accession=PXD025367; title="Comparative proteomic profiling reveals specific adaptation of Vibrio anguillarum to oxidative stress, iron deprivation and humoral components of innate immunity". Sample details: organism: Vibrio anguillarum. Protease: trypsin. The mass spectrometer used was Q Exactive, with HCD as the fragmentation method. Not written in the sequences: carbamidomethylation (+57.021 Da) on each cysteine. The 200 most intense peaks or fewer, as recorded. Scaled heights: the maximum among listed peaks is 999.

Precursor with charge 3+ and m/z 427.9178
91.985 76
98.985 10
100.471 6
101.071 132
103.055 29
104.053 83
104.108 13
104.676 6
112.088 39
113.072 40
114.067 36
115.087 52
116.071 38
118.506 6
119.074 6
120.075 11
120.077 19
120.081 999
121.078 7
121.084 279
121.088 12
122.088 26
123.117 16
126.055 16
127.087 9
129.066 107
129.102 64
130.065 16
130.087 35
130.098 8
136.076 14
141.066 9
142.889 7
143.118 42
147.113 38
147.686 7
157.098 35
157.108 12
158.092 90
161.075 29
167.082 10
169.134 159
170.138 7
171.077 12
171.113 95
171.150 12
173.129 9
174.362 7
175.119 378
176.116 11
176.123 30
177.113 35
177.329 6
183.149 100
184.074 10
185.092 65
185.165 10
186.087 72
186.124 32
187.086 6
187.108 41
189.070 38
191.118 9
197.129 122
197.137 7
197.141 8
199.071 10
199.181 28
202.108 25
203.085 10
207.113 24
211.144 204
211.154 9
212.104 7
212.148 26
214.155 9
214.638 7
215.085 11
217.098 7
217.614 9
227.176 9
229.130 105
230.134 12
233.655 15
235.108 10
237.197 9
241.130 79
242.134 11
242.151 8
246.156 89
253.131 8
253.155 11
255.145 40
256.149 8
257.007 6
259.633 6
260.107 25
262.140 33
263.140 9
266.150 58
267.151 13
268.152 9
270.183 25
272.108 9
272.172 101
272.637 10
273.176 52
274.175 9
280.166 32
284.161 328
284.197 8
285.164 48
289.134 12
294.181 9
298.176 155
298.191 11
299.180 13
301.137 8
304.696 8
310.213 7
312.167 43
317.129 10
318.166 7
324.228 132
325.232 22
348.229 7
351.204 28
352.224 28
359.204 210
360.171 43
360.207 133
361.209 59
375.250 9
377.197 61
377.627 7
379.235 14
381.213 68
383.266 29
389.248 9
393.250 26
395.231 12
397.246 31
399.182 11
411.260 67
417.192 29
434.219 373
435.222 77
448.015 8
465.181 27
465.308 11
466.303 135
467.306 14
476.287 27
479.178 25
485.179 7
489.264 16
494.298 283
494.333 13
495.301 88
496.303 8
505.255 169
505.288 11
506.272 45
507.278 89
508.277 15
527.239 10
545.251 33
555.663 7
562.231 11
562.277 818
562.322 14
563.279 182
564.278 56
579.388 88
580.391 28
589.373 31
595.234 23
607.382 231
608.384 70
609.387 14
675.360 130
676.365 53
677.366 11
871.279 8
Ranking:
#1 PVSPLLLGAGMAR 99%
Modifications: none
Chemical formula: C57H100N16O15S
Calculated mass: 1280.7275 Da
Mass error: +3.2 ppm
Matched intensity: 63%
Precursor neutral mass: 1280.732 Da
Order taken from the database: P1-V2
Peak annotations: 562.28 -> y6; 175.12 -> y1; 434.22 -> y4; 284.16 -> b3; 494.30 -> b5; 607.38 -> b6; 211.14 -> PL internal; 563.28 -> y6 13C; 505.26 -> y5; 169.13 -> a2; 298.18 -> SPL internal; 466.30 -> a5; 324.23 -> PLL internal; 101.07 -> GA-CO internal; 675.36 -> y7; 197.13 -> b2; 129.07 -> GA internal; 229.13 -> y2-NH3; 183.15 -> PL-CO internal; 171.11 -> LG internal; 158.09 -> y1-NH3; 246.16 -> y2; 579.39 -> a6; 495.30 -> b5 13C; 104.05 -> immonium M; 435.22 -> y4 13C; 186.09 -> GAG internal; 608.38 -> b6 13C; 381.21 -> b4; 411.26 -> SPLL internal; 185.09 -> SP internal; 377.20 -> y3; 266.15 -> b3-H2O; 564.28 -> y6 13C2; 676.37 -> y7 13C; 285.16 -> b3 13C; 360.17 -> y3-NH3; 143.12 -> LG-CO internal; 187.11 -> VS internal; 112.09 -> immonium R-NH3; 189.07 -> GM internal; 157.10 -> SP-CO internal; 545.25 -> y6-NH3; 280.17 -> SPL-H2O internal; 589.37 -> b6-H2O; 397.25 -> VSPL internal; 176.12 -> y1 13C; 417.19 -> y4-NH3; 161.08 -> GM-CO internal; 580.39 -> a6 13C; 199.18 -> LL-CO internal; 476.29 -> b5-H2O; 212.15 -> PL internal 13C; 260.11 -> AGM internal; 325.23 -> PLL internal 13C; 609.39 -> b6 13C2; 467.31 -> a5 13C; 299.18 -> SPL internal 13C; 494.33 -> PLLLG internal; 267.15 -> b3-H2O 13C; 230.13 -> y2-NH3 13C; 157.11 -> y1-H2O; 677.37 -> y7 13C2; 317.13 -> GAGM internal; 167.08 -> SP-H2O internal; 203.09 -> MA internal; 227.18 -> LL internal; 217.61 -> y4++; 242.15 -> LGA internal; 284.20 -> LLG internal; 253.13 -> y5++; 496.30 -> b5 13C2; 170.14 -> a2 13C